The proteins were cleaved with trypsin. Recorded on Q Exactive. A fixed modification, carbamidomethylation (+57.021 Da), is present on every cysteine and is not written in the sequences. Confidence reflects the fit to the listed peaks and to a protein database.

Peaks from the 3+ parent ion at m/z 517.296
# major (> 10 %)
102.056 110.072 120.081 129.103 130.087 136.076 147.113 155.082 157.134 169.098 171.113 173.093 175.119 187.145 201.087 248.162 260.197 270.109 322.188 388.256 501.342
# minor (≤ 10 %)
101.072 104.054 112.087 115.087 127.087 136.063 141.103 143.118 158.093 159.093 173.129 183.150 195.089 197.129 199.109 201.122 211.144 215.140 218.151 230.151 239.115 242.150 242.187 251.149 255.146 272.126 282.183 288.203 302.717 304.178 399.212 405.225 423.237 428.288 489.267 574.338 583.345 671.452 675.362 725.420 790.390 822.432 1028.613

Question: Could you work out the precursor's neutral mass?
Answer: That works out to 1548.866 Da: (m/z − 1.00728) × 3.

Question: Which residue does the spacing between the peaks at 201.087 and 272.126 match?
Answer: The residue matching the gap of 71.039 is alanine (A), residue mass 71.037.

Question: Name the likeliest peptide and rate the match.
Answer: AEAIHTQQGLLGALK (very high)

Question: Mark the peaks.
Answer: y1 (147.113), y2 (260.197), y4 (388.256), y5 (501.342), y7 (671.452), y10 (1028.613), y11(2+) (583.345), b2 (201.087), b3 (272.126), y1-18 (129.103), y1-17 (130.087), y2-18 (242.187), y11-18(2+) (574.338), a2 (173.093), internal LGA (242.150), internal AIH (322.188), internal AIHT (423.237), imm(Q) (101.072), imm(E) (102.056), imm(H) (110.072)

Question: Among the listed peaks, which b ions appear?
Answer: b2 and b3.

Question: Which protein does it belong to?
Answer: sphingolipid C(9)-methyltransferase (NCU07859, Q7SBV0), residues 488 to 502.

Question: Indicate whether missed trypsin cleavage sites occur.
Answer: Zero missed sites.

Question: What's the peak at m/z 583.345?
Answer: m/z 583.345 = y11(2+); the last 11 residues (HTQQGLLGALK), charge 2+.